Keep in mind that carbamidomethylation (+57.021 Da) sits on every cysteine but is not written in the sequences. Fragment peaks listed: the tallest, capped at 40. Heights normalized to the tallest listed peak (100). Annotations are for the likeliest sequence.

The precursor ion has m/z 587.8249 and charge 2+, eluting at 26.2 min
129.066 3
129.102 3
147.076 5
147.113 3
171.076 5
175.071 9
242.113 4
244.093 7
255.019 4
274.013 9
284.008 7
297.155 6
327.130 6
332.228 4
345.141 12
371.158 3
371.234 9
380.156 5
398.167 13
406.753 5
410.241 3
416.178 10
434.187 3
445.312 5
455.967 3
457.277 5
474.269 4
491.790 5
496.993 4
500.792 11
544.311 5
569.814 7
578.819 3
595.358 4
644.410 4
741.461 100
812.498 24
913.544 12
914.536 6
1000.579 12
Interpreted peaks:
m/z 129.102: y1-H2O
m/z 147.076: a2
m/z 147.113: y1
m/z 175.071: b2
m/z 244.093: b3-H2O
m/z 297.155: PAQ internal
m/z 332.228: y3
m/z 345.141: b4-H2O
m/z 371.234: y7++
m/z 406.753: y8++
m/z 410.241: PAQL internal
m/z 416.178: b5-H2O
m/z 434.187: b5
m/z 445.312: y4
m/z 457.277: y9++
m/z 491.790: y10-H2O++
m/z 500.792: y10++
m/z 544.311: y11++
m/z 578.819: precursor-H2O++
m/z 595.358: PAQLGK internal
m/z 644.410: y6
m/z 741.461: y7
m/z 812.498: y8
m/z 913.544: y9
m/z 1000.579: y10
What it could be: {"SSSTAPAQLGKK": "99%"}
Elemental formula: C49H87N15O18; Mass error: -0.1 ppm; Bond coverage: 9 of 11; Measured neutral mass: 1173.635 Da

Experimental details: Organism(s): Homo sapiens. Precursors were fragmented using HCD.